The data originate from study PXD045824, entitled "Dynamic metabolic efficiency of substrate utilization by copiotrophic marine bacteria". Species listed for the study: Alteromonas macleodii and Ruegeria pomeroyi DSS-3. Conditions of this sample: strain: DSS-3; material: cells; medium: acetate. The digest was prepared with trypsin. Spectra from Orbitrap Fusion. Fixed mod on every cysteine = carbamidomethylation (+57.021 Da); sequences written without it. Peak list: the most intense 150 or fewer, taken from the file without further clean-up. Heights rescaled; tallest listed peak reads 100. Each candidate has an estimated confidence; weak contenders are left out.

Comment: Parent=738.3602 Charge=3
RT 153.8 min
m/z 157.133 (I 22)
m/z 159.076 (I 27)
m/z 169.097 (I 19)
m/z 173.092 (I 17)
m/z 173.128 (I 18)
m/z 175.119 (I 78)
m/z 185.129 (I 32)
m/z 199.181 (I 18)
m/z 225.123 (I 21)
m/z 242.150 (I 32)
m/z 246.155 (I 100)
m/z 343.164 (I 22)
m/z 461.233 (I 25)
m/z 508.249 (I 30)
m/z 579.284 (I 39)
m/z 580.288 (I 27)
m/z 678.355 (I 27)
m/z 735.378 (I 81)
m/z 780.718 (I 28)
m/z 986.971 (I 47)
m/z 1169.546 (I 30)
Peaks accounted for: int SA 159.076; y1 175.119; int LQ 242.150; y2 246.155; y9++ 461.233; y4 508.249; y5 579.284; y5 M+1 580.288; y6 678.355; y7 735.378
Top candidate: LRLQFDMSAETDAGVAFDAR
Probability correct: 90%
Alternatives: none in contention
Modifications: none; Formula: C95H149N27O32S; Error: +0.2 ppm; Explained intensity: 63%; Backbone bonds with an ion: 7 of 19; Source protein: Outer membrane porin (SPO3430, Q5LMY2); Organism: Ruegeria pomeroyi; Neutral mass: 2212.059 Da; Stretches of unproven order: L1-T11, D12-A13, F17-D18